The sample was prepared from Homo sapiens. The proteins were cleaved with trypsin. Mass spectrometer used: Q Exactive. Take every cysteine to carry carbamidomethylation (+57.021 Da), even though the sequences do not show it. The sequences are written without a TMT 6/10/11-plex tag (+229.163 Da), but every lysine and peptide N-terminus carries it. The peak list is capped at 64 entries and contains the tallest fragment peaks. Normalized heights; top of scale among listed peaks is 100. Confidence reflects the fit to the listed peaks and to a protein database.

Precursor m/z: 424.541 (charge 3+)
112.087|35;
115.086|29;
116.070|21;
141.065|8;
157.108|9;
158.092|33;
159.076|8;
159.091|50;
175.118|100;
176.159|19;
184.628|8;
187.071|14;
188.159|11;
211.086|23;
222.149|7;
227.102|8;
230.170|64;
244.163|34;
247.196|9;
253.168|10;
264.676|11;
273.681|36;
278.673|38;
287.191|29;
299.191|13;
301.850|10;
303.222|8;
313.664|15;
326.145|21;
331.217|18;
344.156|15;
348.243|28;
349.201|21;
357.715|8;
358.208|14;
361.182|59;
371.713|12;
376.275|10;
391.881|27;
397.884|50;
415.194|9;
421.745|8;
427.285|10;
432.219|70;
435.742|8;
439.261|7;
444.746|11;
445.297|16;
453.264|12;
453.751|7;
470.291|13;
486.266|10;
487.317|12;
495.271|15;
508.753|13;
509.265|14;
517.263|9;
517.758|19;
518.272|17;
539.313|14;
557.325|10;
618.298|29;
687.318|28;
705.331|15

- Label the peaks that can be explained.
  175.12	y1 +R
361.18	y3 +GE
432.22	y4 +A
618.30	y5 +W
331.22	b1 +T
487.32	b2 +R
244.16	b2++
157.11	y1-H2O
158.09	y1-NH3
344.16	y3-NH3
415.19	y4-NH3
687.32	y6-H3PO4
470.29	b2-NH3
278.67	b3-H3PO4++
371.71	b4-H3PO4++
435.74	b6-H3PO4++
303.22	a1
391.88	prec-H3PO4+++
159.08	internal-GE-CO
187.07	internal-GE
112.09	Imm-R-NH3
159.09	Imm-W
230.17	intact tag

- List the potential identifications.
  TRS(+79.97)WAGER, 99%

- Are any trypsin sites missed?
  1, after R2.

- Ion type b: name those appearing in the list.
  b1 and b2.

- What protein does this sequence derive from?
  M-phase inducer phosphatase 2 (CDC25B, P30305), residues 561 to 568.

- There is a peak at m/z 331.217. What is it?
  m/z 331.217 is assigned as b1, that is, the first residue (T), charge 1+.